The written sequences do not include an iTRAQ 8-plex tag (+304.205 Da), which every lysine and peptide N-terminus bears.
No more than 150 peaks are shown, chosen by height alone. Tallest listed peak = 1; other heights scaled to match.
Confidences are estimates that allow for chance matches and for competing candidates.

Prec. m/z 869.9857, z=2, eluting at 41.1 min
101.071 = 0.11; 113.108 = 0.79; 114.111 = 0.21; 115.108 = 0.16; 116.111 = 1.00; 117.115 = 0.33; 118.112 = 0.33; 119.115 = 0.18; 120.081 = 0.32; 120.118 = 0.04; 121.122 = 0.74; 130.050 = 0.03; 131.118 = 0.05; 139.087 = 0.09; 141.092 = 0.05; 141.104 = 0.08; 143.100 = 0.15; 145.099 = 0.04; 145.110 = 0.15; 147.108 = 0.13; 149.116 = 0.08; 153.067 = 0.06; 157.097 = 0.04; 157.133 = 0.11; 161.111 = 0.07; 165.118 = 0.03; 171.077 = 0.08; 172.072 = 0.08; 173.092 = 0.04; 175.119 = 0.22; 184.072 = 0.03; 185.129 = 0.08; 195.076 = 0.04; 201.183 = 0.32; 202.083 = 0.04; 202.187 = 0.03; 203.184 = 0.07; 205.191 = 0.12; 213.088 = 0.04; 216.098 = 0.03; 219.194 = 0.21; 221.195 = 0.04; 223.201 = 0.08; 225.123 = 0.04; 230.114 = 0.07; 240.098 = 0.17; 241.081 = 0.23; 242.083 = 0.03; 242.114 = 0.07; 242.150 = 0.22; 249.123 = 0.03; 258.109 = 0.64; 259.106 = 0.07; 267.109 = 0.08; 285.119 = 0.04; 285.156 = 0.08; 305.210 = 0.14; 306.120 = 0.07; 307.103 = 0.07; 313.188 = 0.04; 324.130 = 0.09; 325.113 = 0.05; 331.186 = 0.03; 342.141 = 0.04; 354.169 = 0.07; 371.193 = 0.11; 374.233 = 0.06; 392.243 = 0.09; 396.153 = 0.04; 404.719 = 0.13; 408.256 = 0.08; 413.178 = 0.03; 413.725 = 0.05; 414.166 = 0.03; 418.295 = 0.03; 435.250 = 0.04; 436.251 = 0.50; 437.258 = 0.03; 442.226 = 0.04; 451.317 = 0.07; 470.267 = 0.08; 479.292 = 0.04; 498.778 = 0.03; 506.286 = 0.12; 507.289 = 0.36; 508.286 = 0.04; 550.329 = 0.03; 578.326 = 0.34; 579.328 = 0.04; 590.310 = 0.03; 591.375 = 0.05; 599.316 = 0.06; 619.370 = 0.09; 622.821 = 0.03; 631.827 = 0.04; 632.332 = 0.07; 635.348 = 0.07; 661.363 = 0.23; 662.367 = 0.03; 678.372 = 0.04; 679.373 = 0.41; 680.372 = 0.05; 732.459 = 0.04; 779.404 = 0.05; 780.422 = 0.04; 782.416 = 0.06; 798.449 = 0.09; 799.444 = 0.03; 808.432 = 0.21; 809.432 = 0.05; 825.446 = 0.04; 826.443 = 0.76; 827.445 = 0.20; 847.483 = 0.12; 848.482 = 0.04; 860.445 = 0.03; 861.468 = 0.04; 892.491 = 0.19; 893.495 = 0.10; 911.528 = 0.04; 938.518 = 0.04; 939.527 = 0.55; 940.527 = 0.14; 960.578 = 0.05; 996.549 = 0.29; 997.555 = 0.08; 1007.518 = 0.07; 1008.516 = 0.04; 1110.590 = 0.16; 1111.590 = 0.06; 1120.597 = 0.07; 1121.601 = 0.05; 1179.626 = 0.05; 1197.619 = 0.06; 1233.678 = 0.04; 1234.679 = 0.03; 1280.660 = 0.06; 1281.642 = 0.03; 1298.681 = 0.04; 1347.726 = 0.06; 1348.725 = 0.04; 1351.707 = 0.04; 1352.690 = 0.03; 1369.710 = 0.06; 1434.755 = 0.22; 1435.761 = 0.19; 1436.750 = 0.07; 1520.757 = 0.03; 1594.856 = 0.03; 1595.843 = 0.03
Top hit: SNLLDLFSQIER - 0.90
Chemical formula: C70[13C]7H127N20[15N]O24; Error: +0.0 ppm; Bonds covered: 8 of 11; Taxon: Acanthochromis polyacanthus; Residues whose order the peaks leave open: S8-E11
Ions assigned: 101.071 Q immonium; 113.108 reporter ion; 114.111 reporter ion; 115.108 reporter ion; 116.111 reporter ion; 117.115 reporter ion; 118.112 reporter ion; 119.115 reporter ion; 120.118 reporter ion; 121.122 reporter ion; 175.119 y1; 305.210 tag ion; 392.243 b1; 506.286 b2; 591.375 a3; 619.370 b3; 632.332 y5; 732.459 b4; 779.404 y6; 847.483 b5; 848.482 b5 13C; 861.468 parent-NH3^2; 892.491 y7; 893.495 y7 13C; 960.578 b6; 1007.518 y8; 1008.516 y8 13C; 1120.597 y9; 1121.601 y9 13C; 1233.678 y10; 1234.679 y10 13C; 1347.726 y11; 1348.725 y11 13C

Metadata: The sample derives from Acanthochromis polyacanthus. Experimental condition: material: whole brain; time: juvenile, 5 weeks old; extract: protein, tryptic peptides, SCX fractionated; mixed channels: control and elevated CO2 (short-term, long-term, inter-generational) for sensitive and tolerant parental phenotypes. Proteins were cut into peptides with trypsin. Spectra were acquired on Q Exactive HF.